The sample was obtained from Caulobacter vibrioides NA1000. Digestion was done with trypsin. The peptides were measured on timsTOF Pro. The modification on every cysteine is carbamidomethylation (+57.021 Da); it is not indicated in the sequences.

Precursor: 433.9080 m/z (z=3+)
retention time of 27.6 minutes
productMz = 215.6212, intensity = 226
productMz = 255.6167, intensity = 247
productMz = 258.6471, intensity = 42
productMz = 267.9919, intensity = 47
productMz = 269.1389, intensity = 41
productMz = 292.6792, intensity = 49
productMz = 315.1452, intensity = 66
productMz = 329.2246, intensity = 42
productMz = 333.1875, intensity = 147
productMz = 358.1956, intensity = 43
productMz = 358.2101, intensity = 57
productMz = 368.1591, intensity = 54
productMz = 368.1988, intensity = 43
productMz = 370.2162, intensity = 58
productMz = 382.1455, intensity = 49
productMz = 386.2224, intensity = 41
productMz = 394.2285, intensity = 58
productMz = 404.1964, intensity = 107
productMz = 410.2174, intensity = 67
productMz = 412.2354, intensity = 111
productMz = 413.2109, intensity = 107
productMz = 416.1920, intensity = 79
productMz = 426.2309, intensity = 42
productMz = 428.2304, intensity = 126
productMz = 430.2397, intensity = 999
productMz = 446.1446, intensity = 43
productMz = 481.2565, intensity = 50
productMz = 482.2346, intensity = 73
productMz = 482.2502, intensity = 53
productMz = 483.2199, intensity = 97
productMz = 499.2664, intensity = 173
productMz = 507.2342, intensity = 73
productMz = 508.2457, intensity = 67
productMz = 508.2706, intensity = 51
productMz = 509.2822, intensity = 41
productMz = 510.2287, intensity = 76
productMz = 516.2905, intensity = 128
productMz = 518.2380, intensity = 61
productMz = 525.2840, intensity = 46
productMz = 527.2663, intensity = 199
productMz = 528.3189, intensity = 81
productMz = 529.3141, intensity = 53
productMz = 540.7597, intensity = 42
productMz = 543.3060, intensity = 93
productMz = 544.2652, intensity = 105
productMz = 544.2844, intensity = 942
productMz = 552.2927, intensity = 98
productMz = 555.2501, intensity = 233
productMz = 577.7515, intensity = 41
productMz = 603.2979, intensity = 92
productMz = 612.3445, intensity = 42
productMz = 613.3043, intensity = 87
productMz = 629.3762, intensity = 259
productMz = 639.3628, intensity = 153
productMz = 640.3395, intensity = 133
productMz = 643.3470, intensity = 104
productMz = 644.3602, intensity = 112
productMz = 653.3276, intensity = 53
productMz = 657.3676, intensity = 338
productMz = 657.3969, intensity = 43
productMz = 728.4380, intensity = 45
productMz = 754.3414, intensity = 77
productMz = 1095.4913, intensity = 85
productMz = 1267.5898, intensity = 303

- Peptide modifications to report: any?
  No.

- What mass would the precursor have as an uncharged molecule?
  It comes to 1298.702 Da, via (m/z − 1.00728) × 3.

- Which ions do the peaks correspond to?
  333.1875 -> y3 +TGR | 430.2397 -> y4 +P | 215.6212 -> y4++ | 643.3470 -> y6 +VN | 358.2101 -> b3 +KTQ | 544.2844 -> b4 +W | 657.3676 -> b5 +L | 412.2354 -> y4-H2O | 413.2109 -> y4-NH3 | 527.2663 -> b4-NH3 | 639.3628 -> b5-H2O | 640.3395 -> b5-NH3 | 370.2162 -> b6-NH3++ | 516.2905 -> a4 | 629.3762 -> a5 | 428.2304 -> parent-NH3+++ | 315.1452 -> internal-QW | 416.1920 -> internal-TQW

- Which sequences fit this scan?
  KTQWLVNPTGR (near certain, 99%)